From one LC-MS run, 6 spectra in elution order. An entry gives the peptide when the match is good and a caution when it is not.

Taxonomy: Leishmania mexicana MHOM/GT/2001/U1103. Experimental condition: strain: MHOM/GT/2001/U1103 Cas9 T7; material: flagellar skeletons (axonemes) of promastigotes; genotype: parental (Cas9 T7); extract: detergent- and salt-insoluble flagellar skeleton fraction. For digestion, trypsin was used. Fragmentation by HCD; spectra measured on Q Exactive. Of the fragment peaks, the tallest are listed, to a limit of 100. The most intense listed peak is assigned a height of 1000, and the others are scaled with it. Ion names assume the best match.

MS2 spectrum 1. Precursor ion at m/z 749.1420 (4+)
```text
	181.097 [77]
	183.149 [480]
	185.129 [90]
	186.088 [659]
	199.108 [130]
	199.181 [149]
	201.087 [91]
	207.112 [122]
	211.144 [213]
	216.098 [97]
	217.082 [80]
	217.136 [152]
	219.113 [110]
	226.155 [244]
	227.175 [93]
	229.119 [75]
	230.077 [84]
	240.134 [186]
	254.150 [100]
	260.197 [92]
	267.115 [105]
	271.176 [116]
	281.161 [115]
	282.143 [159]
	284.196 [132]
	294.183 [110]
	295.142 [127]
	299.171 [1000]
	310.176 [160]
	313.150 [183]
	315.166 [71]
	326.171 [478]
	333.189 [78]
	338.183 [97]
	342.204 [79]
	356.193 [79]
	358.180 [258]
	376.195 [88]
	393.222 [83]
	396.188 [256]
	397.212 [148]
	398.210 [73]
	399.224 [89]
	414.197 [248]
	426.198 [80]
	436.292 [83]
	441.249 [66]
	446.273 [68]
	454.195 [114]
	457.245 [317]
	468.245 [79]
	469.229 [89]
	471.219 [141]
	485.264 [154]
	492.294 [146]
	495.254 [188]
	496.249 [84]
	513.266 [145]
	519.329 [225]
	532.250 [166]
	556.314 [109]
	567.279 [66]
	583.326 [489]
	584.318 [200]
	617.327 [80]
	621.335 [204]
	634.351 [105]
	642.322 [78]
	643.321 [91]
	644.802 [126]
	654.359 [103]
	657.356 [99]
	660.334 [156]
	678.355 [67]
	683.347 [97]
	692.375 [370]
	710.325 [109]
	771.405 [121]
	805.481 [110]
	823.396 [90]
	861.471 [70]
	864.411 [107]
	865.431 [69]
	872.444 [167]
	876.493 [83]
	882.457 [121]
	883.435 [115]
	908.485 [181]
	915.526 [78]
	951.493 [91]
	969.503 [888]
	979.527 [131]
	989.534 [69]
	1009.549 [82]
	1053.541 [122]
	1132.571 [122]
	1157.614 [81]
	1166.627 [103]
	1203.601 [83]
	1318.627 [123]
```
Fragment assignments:
| m/z | ion |
|---|---|
| 310.176 | y_2 |
| 457.245 | y_3 |
| 556.314 | y_4 |
| 657.356 | y_5 |
| 771.405 | y_6 |
| 872.444 | y_7 |
| 969.503 | y_8 |
| 485.264 | y_8 2+ |
| 1132.571 | y_9 |
| 1203.601 | y_10 |
| 1318.627 | y_11 |
| 186.088 | b_2 |
| 299.171 | b_3 |
| 882.457 | b_9 |
| 979.527 | b_10 |
| 951.493 | y_8-H2O |
| 281.161 | b_3-H2O |
| 282.143 | b_3-NH3 |
| 865.431 | b_9-NH3 |
| 271.176 | a_3 |
| 284.196 | int ILG |
| 295.142 | int PTN-H2O |
| 313.150 | int PTN |
| 315.166 | int NTV |
| 326.171 | int PLD |
| 358.180 | int PIM(ox) |
| 399.224 | int LGID |
| 414.197 | int IDNA |
| 436.292 | int PKPI |
| 513.266 | int PTNTV |
| 583.326 | int PKPIM(ox) |
| 660.334 | int PTNTVF |
| 683.347 | int PIM(ox)PLD |
Interpretation: NAILGIDNAPKPIM(ox)PLDAYPTNTVFYK as its M+1 isotope [0.90]; else NAILGIDN(deam)APKPIM(ox)PLDAYPTNTVFYK [0.05]

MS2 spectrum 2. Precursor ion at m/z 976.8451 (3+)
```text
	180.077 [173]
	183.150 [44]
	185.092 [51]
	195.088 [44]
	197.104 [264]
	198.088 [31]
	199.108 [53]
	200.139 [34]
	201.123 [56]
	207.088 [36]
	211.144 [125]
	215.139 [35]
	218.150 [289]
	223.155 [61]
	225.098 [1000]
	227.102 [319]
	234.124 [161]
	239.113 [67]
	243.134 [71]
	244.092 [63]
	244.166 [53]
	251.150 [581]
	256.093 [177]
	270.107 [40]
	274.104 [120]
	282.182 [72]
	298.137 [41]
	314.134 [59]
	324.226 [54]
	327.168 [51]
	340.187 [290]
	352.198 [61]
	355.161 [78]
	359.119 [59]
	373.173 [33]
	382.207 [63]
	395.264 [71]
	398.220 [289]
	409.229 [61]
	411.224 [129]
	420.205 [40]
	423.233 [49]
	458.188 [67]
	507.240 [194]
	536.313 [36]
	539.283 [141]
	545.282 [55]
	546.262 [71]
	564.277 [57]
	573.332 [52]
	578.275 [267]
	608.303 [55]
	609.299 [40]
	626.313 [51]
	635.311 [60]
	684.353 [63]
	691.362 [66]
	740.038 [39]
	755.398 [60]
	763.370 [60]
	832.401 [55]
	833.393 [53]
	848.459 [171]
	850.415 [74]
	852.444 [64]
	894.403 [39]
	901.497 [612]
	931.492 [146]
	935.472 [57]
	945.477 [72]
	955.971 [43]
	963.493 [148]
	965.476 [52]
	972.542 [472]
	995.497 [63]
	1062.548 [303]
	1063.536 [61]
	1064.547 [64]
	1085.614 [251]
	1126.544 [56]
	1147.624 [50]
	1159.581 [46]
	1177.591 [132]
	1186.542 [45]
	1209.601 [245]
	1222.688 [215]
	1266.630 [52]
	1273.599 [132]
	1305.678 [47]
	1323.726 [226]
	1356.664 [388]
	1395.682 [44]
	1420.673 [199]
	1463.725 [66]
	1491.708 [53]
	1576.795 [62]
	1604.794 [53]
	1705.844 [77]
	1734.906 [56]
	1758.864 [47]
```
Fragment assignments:
| m/z | ion |
|---|---|
| 218.150 | y_2 |
| 420.205 | y_4 |
| 507.240 | y_5 |
| 578.275 | y_6 |
| 691.362 | y_7 |
| 901.497 | y_9 |
| 972.542 | y_10 |
| 1085.614 | y_11 |
| 1222.688 | y_12 |
| 1323.726 | y_13 |
| 225.098 | b_2 |
| 564.277 | b_5 |
| 635.311 | b_6 |
| 763.370 | b_7 |
| 850.415 | b_8 |
| 963.493 | b_9 |
| 1062.548 | b_10 |
| 1177.591 | b_11 |
| 1420.673 | b_13 |
| 1491.708 | b_14 |
| 1604.794 | b_15 |
| 1705.844 | b_16 |
| 200.139 | y_2-H2O |
| 201.123 | y_2-NH3 |
| 207.088 | b_2-H2O |
| 546.262 | b_5-H2O |
| 832.401 | b_8-H2O |
| 833.393 | b_8-NH3 |
| 945.477 | b_9-H2O |
| 1159.581 | b_11-H2O |
| 197.104 | a_2 |
| 1576.795 | a_15 |
| 183.150 | int PL-CO |
| 185.092 | int SP |
| 199.108 | int PE-CO |
| 211.144 | int PL |
| 215.139 | int IT |
| 223.155 | int HL-CO |
| 227.102 | int PE |
| 239.113 | int TH |
| 243.134 | int EL |
| 244.092 | int DQ |
| 251.150 | int HL |
| 256.093 | int SDA-H2O |
| 274.104 | int SDA |
| 282.182 | int LAP |
| 314.134 | int SPE |
| 324.226 | int PLI |
| 340.187 | int PEL |
| 352.198 | int ITH |
| 359.119 | int DQD |
| 395.264 | int LAPL |
| 411.224 | int PELA |
| 423.233 | int AITH |
| 458.188 | int VDQD |
| 539.283 | int PELAQ |
| 626.313 | int PELAQS |
Interpretation: HSPELAQSIVDQDAITHLAPLIASSDAK as its M+1 isotope [0.99]

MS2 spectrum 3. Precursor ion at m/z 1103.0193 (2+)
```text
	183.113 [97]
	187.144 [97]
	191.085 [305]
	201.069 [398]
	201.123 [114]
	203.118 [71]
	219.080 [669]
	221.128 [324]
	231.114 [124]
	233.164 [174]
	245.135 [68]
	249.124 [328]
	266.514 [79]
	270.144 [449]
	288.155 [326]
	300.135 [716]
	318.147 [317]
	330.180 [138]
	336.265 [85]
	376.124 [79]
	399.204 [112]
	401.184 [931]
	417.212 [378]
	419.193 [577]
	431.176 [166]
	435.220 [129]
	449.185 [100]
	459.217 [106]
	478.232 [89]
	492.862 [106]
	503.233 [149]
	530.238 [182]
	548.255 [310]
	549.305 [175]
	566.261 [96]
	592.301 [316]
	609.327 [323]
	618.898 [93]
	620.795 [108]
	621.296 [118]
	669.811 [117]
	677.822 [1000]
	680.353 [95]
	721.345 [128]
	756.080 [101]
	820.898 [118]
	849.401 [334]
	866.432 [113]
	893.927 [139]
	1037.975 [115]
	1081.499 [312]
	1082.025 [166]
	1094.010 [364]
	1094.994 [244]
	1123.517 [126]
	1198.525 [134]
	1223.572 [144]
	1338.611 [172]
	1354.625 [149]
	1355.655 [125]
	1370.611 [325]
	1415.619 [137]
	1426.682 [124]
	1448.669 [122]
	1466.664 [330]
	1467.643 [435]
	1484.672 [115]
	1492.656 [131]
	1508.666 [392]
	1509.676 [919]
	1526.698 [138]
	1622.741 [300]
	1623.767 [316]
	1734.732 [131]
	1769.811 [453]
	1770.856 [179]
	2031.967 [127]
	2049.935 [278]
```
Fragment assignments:
| m/z | ion |
|---|---|
| 609.327 | y_4 |
| 866.432 | y_6 |
| 620.795 | y_9 2+ |
| 1354.625 | y_10 |
| 677.822 | y_10 2+ |
| 1526.698 | y_12 |
| 893.927 | y_14 2+ |
| 219.080 | b_2 |
| 318.147 | b_3 |
| 419.193 | b_4 |
| 566.261 | b_5 |
| 1467.643 | b_13 |
| 592.301 | y_4-NH3 |
| 721.345 | y_5-NH3 |
| 849.401 | y_6-NH3 |
| 1223.572 | y_9-NH3 |
| 1508.666 | y_12-H2O |
| 1509.676 | y_12-NH3 |
| 1622.741 | y_13-NH3 |
| 1769.811 | y_14-NH3 |
| 201.069 | b_2-H2O |
| 300.135 | b_3-H2O |
| 401.184 | b_4-H2O |
| 548.255 | b_5-H2O |
| 191.085 | a_2 |
| 1094.010 | precursor-H2O 2+ |
| 183.113 | int VT-H2O |
| 201.123 | int VT |
| 221.128 | int TF-CO |
| 231.114 | int TF-H2O |
| 249.124 | int TF |
| 270.144 | int SVT-H2O |
| 288.155 | int SVT |
| 376.124 | int NTC(cam) |
| 435.220 | int SVTF |
| 621.296 | y_9 2+ iso1 |
Interpretation: MSVTFIGN(deam)NTC(cam)IQEMFRR [0.95]

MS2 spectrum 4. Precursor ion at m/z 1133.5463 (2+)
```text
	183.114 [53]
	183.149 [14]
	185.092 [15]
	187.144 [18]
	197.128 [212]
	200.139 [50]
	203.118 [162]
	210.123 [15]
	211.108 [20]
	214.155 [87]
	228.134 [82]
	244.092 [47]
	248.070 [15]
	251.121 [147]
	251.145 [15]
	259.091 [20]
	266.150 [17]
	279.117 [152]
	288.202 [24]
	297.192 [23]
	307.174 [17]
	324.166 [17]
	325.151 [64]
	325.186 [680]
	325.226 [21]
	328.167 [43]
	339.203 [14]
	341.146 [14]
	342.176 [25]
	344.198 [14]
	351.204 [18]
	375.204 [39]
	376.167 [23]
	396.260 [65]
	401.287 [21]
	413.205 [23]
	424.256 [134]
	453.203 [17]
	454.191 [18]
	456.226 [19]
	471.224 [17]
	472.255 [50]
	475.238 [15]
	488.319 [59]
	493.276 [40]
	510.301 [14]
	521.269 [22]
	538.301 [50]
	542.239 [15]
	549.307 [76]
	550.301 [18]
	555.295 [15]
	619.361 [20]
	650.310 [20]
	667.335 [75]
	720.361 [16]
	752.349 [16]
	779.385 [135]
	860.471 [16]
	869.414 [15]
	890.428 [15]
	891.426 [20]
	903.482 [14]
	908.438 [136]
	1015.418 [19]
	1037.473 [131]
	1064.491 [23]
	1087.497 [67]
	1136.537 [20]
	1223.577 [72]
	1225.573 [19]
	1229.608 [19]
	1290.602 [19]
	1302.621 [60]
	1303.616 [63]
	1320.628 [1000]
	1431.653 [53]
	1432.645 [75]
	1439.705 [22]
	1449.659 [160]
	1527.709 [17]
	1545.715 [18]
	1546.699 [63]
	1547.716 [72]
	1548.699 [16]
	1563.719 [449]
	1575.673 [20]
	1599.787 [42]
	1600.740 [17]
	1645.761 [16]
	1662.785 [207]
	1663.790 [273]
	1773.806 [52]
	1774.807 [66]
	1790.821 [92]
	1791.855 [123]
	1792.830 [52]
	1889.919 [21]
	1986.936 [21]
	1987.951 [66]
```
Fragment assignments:
| m/z | ion |
|---|---|
| 288.202 | y_2 |
| 401.287 | y_3 |
| 488.319 | y_4 |
| 619.361 | y_5 |
| 779.385 | y_6 |
| 908.438 | y_7 |
| 1037.473 | y_8 |
| 1136.537 | y_9 |
| 1223.577 | y_10 |
| 1320.628 | y_11 |
| 1449.659 | y_12 |
| 1563.719 | y_13 |
| 1662.785 | y_14 |
| 1790.821 | y_15 |
| 1889.919 | y_16 |
| 1986.936 | y_17 |
| 279.117 | b_2 |
| 376.167 | b_3 |
| 475.238 | b_4 |
| 890.428 | y_7-H2O |
| 1302.621 | y_11-H2O |
| 1303.616 | y_11-NH3 |
| 1431.653 | y_12-H2O |
| 1432.645 | y_12-NH3 |
| 1545.715 | y_13-H2O |
| 1546.699 | y_13-NH3 |
| 1645.761 | y_14-NH3 |
| 1773.806 | y_15-NH3 |
| 251.121 | a_2 |
| 185.092 | int PS |
| 197.128 | int PV |
| 200.139 | int VQ-CO |
| 228.134 | int VQ |
| 244.092 | int NE |
| 259.091 | int EE |
| 325.186 | int PVQ |
| 328.167 | int MPV |
| 341.146 | int NEP |
| 342.176 | int QVN |
| 413.205 | int EPSV |
| 424.256 | int PVQV |
| 456.226 | int MPVQ |
| 471.224 | int QVNE |
| 538.301 | int PVQVN |
| 891.426 | y_7-H2O iso1 |
| 1663.790 | y_14 iso1 |
| 1774.807 | y_15-NH3 iso1 |
| 1987.951 | y_17 iso1 |
Interpretation: FMPVQVNEPSVEEC(cam)MSILR as its M+1 isotope [0.98]

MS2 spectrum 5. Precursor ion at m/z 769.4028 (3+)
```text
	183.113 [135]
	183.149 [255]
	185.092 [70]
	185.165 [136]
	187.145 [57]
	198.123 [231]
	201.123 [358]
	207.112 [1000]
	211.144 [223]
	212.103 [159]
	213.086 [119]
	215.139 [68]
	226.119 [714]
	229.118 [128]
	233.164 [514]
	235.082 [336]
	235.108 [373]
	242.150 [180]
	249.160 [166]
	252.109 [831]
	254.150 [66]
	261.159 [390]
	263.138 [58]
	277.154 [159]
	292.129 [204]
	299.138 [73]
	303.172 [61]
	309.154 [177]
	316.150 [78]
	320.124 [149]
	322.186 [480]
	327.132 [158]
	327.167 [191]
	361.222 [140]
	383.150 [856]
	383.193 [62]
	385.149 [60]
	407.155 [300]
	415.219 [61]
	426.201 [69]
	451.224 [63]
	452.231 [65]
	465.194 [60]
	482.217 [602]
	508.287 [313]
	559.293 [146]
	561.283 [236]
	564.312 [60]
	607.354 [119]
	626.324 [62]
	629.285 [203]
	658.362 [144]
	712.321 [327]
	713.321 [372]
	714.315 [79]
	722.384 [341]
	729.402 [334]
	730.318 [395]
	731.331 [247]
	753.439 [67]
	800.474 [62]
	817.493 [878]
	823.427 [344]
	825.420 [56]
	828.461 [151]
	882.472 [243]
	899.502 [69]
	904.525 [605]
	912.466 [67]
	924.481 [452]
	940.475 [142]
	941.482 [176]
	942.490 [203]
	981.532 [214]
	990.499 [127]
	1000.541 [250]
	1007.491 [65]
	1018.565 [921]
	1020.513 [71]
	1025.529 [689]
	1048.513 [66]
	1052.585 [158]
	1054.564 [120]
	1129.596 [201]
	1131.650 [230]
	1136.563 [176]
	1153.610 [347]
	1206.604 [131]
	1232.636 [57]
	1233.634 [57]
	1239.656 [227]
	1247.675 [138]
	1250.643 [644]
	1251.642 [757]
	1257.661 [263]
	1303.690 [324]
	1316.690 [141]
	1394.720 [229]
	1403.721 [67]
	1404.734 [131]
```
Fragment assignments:
| m/z | ion |
|---|---|
| 322.186 | y_2 |
| 451.224 | y_3 |
| 226.119 | y_3 2+ |
| 564.312 | y_4 |
| 722.384 | y_6 |
| 823.427 | y_7 |
| 924.481 | y_8 |
| 1025.529 | y_9 |
| 1250.643 | y_11 |
| 252.109 | b_2 |
| 383.150 | b_3 |
| 482.217 | b_4 |
| 629.285 | b_5 |
| 940.475 | b_8 |
| 1136.563 | y_10-NH3 |
| 1232.636 | y_11-H2O |
| 1233.634 | y_11-NH3 |
| 235.082 | b_2-NH3 |
| 465.194 | b_4-NH3 |
| 712.321 | b_6-H2O |
| 713.321 | b_6-NH3 |
| 309.154 | int PQT-H2O |
| 327.167 | int PQT |
| 941.482 | b_8 iso1 |
| 942.490 | b_8 iso2 |
| 1251.642 | y_11 iso1 |
Interpretation: NHMVFTPLLPQTTTGTLEFR as its M+3 isotope [0.99]

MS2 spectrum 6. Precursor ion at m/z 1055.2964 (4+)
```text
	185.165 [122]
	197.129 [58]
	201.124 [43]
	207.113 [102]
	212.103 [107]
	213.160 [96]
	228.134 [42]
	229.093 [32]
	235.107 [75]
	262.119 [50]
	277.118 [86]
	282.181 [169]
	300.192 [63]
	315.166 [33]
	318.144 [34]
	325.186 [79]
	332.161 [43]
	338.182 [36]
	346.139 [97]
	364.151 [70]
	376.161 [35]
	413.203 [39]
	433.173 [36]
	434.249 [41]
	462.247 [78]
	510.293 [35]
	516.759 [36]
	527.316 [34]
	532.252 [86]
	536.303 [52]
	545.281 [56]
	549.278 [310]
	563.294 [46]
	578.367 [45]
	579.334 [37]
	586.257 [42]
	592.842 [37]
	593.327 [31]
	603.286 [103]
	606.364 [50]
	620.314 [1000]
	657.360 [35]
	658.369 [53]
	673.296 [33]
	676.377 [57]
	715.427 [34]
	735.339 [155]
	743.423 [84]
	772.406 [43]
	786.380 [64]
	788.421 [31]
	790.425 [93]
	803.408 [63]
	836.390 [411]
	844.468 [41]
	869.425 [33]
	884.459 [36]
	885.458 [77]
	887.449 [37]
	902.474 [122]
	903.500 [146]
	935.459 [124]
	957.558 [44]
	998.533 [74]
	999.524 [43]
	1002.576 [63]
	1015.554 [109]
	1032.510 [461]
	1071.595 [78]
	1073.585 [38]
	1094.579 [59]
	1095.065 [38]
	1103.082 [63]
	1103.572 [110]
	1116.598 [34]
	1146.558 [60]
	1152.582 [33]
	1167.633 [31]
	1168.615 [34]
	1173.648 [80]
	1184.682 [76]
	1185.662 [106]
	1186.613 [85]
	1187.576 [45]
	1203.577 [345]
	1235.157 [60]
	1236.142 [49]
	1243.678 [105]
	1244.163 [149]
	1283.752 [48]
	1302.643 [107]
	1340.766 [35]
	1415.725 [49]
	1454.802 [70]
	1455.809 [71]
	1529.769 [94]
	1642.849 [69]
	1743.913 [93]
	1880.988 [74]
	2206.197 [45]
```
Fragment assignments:
| m/z | ion |
|---|---|
| 338.182 | y_2 |
| 549.278 | y_4 |
| 620.314 | y_5 |
| 735.339 | y_6 |
| 836.390 | y_7 |
| 935.459 | y_8 |
| 1032.510 | y_9 |
| 516.759 | y_9 2+ |
| 1146.558 | y_10 |
| 1203.577 | y_11 |
| 1302.643 | y_12 |
| 1415.725 | y_13 |
| 1529.769 | y_14 |
| 1642.849 | y_15 |
| 1743.913 | y_16 |
| 1103.082 | y_20 2+ |
| 213.160 | b_2 |
| 300.192 | b_3 |
| 527.316 | b_5 |
| 902.474 | b_8 |
| 1015.554 | b_9 |
| 1116.598 | b_10 |
| 532.252 | y_4-NH3 |
| 603.286 | y_5-NH3 |
| 1235.157 | y_23-NH3 2+ |
| 282.181 | b_3-H2O |
| 510.293 | b_5-NH3 |
| 657.360 | b_6-NH3 |
| 884.459 | b_8-H2O |
| 998.533 | b_9-NH3 |
| 1186.613 | b_11-NH3 |
| 185.165 | a_2 |
| 197.129 | int PV |
| 201.124 | int LS |
| 207.113 | int SF-CO |
| 212.103 | int PN |
| 228.134 | int LN |
| 229.093 | int NN |
| 235.107 | int SF |
| 262.119 | int NF |
| 277.118 | int FE |
| 315.166 | int SLN |
| 325.186 | int LPN |
| 332.161 | int YPA |
| 346.139 | int SFE-H2O |
| 364.151 | int SFE |
| 376.161 | int NFN |
| 413.203 | int PVTD |
| 462.247 | int PNLH |
| 563.294 | int PNLHT |
| 606.364 | int PALPNL |
| 676.377 | int PNLHTL |
| 658.369 | b_6-NH3 iso1 |
| 885.458 | b_8-H2O iso1 |
Interpretation: VLSLNFNNITSFESYPALPNLHTLNLVGNPVTDAPNYR as its M+3 isotope [0.65]; else VLSLNFNNITSFESYPALPN(deam)LHTLNLVGNPVTDAPNYR as its M+2 isotope [0.30]